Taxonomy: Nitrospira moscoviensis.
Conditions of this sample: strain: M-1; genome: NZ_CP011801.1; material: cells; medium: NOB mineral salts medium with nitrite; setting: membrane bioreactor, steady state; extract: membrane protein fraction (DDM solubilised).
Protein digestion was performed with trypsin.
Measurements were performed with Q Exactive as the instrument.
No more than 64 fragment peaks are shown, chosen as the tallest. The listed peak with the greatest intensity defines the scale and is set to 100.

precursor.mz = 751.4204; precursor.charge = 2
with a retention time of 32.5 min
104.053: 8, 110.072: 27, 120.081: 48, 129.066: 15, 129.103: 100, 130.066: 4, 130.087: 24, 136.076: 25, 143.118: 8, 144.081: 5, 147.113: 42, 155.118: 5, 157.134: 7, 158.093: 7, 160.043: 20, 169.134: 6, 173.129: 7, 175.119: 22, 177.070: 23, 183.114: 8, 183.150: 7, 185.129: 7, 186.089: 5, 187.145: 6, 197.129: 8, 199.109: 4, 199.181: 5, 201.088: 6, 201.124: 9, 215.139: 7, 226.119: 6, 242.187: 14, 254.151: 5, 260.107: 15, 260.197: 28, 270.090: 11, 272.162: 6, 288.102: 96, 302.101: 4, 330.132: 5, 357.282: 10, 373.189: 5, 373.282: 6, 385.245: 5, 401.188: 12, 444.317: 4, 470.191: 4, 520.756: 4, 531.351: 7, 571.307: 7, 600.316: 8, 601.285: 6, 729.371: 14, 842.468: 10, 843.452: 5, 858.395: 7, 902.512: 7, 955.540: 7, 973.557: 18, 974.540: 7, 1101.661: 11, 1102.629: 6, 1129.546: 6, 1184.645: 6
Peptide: (fo)-MQIKAEEISAIIK (probable, 90%)
Modified residues: formylation on the N-terminus | Explained intensity: 63% | Bonds covered: 12 of 12 | From protein: ATP synthase subunit alpha (atpA, A0A0K2G725) | Position in protein: 1-13 | Organism: Nitrospira moscoviensis | Order not fixed by the main ion series: none
Peak identities:
| m/z | ion |
|---|---|
| 147.113 | y1 |
| 260.197 | y2 |
| 373.282 | y3 |
| 444.317 | y4 |
| 531.351 | y5 |
| 902.512 | y8 |
| 973.557 | y9 |
| 1101.661 | y10 |
| 160.043 | b1 |
| 288.102 | b2 |
| 401.188 | b3 |
| 600.316 | b5 |
| 729.371 | b6 |
| 858.395 | b7 |
| 1129.546 | b10 |
| 129.103 | y1-H2O |
| 130.087 | y1-NH3 |
| 242.187 | y2-H2O |
| 955.540 | y9-H2O |
| 270.090 | b2-H2O |
| 520.756 | b9-H2O²⁺ |
| 260.107 | a2 |
| 373.189 | a3 |
| 157.134 | int(AI-CO) |
| 173.129 | int(IS-CO) |
| 183.114 | int(IS-H2O) |
| 185.129 | int(AI) |
| 201.088 | int(AE) |
| 201.124 | int(IS) |
| 254.151 | int(ISA-H2O) |
| 272.162 | int(ISA) |
| 330.132 | int(AEE) |
| 385.245 | int(ISAI) |
| 104.053 | imm M |